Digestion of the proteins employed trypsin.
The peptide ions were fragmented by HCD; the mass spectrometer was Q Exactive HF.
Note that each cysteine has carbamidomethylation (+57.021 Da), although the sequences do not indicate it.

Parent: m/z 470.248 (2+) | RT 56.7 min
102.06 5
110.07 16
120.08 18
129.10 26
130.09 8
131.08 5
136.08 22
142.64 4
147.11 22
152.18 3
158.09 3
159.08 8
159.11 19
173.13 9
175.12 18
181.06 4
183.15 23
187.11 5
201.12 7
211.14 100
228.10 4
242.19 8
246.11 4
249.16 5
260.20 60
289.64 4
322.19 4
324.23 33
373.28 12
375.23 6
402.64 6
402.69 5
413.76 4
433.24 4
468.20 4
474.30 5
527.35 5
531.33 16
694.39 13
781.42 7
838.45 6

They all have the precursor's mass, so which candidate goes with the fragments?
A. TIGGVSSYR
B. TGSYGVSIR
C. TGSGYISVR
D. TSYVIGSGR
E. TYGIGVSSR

Answer B: TGSYGVSIR. Matches among the b and y ions: 2 for A, 9 for B, 7 for C, 2 for D and 2 for E.

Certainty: confident
Labelled peaks: 136.08 Y immonium, 175.12 y1, 531.33 y5, 694.39 y6, 159.08 b2, 781.42 y7, 838.45 y8, 375.23 y3, 474.30 y4, 131.08 a2, 228.10 b3-H2O, 246.11 b3, 158.09 y1-NH3